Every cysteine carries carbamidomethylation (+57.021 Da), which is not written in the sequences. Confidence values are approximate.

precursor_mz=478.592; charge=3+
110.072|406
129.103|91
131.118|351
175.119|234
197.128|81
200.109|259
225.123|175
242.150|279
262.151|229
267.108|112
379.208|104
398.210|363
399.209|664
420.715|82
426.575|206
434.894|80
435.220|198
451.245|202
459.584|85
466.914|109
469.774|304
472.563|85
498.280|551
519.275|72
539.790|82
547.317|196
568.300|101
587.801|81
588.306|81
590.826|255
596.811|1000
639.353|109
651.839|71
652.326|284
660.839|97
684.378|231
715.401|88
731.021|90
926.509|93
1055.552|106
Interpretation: LQHEK(gg)SVVHSR
Confidence: 99%
Modifications: a diglycine remnant of ubiquitin on K5 | Molecular formula: C60H100N22O19 | Matched intensity: 66% | Cleavages seen: 9 of 10 | Protein match: Telomerase protein component 1 (Tep1, P97499) | Species: Mus musculus
Fragment ions:
175.119  y1
262.151  y2
399.209  y3
200.109  y3^2
498.280  y4
684.378  y6
926.509  y7
1055.552  y8
596.811  y9^2
398.210  y9^3
660.839  y10^2
242.150  b2
379.208  b3
519.275  y8-H2O^2
587.801  y9-H2O^2
588.306  y9-NH3^2
651.839  y10-H2O^2
652.326  y10-NH3^2
225.123  b2-NH3
267.108  internal-HE
110.072  imm(H)

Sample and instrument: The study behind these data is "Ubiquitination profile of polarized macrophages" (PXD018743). organism=Mus musculus. Recorded for this sample: material: macrophages; treatment: vehicle (PBS); extract: K-ε-GG ubiquitin remnant peptide enrichment. Proteins were cut into peptides with trypsin. Spectra from Q Exactive, fragmentation method HCD.